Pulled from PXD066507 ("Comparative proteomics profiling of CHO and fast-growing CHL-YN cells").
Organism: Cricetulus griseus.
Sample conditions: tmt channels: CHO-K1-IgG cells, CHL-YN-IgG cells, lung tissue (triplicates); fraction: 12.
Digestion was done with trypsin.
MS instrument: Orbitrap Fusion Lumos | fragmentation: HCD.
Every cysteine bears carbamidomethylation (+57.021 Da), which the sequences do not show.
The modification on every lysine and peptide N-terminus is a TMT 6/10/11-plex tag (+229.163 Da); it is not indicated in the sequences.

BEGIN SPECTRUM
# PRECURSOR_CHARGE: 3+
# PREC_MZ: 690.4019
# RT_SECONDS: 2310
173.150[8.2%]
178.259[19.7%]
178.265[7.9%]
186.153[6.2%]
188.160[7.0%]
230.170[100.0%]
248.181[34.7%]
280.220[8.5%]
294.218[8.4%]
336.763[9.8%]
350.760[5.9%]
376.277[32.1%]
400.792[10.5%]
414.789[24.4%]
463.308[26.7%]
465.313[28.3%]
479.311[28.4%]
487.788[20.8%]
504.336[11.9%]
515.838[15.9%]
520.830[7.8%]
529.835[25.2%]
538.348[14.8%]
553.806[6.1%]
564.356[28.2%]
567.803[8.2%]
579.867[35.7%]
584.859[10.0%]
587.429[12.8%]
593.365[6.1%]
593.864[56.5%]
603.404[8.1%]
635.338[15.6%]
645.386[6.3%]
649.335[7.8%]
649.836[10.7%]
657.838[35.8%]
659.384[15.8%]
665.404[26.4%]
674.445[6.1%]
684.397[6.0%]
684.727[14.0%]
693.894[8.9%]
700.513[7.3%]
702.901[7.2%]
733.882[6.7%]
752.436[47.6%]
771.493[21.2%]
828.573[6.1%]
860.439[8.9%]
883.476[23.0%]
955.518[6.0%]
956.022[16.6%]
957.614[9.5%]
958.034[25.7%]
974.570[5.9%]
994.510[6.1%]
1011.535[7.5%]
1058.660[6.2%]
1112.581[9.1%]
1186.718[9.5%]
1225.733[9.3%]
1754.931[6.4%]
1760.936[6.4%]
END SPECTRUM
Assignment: KLQETQMSTTSK [0.99]
Calculated monoisotopic mass: 2068.1807 Da
Mass error: +1.5 ppm
Cleavages seen: 11 of 11
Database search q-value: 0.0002
Measured neutral mass: 2068.184 Da
Peak assignments:
m/z 230.17: tag ion
m/z 294.22: b1²⁺
m/z 350.76: b2²⁺
m/z 376.28: y1
m/z 414.79: b3²⁺
m/z 463.31: y2
m/z 479.31: b4²⁺
m/z 520.83: b5-H2O²⁺
m/z 529.84: b5²⁺
m/z 564.36: y3
m/z 584.86: b6-H2O²⁺
m/z 587.43: b1
m/z 593.86: b6²⁺
m/z 659.38: b7²⁺
m/z 665.40: y4
m/z 684.40: precursor-H2O³⁺
m/z 684.73: precursor-NH3³⁺
m/z 693.89: b8-H2O²⁺
m/z 700.51: b2
m/z 702.90: b8²⁺
m/z 752.44: y5
m/z 828.57: b3
m/z 883.48: y6
m/z 957.61: b4
m/z 994.51: y7-NH3
m/z 1011.54: y7
m/z 1058.66: b5
m/z 1112.58: y8
m/z 1186.72: b6